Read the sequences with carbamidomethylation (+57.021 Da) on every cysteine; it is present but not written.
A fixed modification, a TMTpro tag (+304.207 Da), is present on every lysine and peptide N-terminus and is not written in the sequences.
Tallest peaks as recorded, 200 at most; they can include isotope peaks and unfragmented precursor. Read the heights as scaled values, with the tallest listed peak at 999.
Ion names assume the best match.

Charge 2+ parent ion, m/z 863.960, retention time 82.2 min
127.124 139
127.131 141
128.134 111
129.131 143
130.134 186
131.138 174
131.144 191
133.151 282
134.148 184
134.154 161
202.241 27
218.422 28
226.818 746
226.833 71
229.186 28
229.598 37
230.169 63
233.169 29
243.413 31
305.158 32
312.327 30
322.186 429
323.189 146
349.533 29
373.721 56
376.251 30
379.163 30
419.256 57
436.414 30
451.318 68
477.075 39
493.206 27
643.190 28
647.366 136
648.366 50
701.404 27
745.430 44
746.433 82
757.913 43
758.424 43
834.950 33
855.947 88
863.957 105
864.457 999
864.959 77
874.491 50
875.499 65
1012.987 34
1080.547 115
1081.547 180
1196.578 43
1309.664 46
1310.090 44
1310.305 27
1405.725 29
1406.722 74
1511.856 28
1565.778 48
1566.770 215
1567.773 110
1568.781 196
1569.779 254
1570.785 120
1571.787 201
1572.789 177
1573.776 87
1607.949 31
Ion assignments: 322.19 -> y2 | 1080.55 -> y9 | 419.26 -> b1 | 647.37 -> b3 | 746.43 -> b4 | 874.49 -> b5 | 1405.73 -> b10 | 305.16 -> y2-NH3 | 863.96 -> precursor++ | 127.12 -> reporter ion | 127.13 -> reporter ion | 128.13 -> reporter ion | 129.13 -> reporter ion | 130.13 -> reporter ion | 131.14 -> reporter ion | 131.14 -> reporter ion | 133.15 -> reporter ion | 134.15 -> reporter ion | 134.15 -> reporter ion | 323.19 -> y2 iso1 | 648.37 -> b3 iso1
What it could be:
* NIDVQMALTDFR (good, 90%)
Modifications: only the fixed ones | Explained intensity: 38% | Observed mass: 1725.905 Da | Order taken from the database: I2-D3, M6-D10, F11-R12

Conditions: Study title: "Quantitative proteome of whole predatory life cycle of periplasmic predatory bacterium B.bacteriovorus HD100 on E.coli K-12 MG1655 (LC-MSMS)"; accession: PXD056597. The sample under study is from Bdellovibrio bacteriovorus HD100. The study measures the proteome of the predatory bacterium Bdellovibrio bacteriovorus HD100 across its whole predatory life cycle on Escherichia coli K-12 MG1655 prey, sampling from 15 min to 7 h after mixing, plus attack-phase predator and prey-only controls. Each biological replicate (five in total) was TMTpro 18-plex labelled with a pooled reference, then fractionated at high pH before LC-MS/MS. Sample conditions: strain: HD100 and K-12 MG1655; material: cell pellet; genotype: wild type; medium: Ca/HEPES buffer. Protein digestion was performed with trypsin. MS instrument: Orbitrap Fusion Lumos.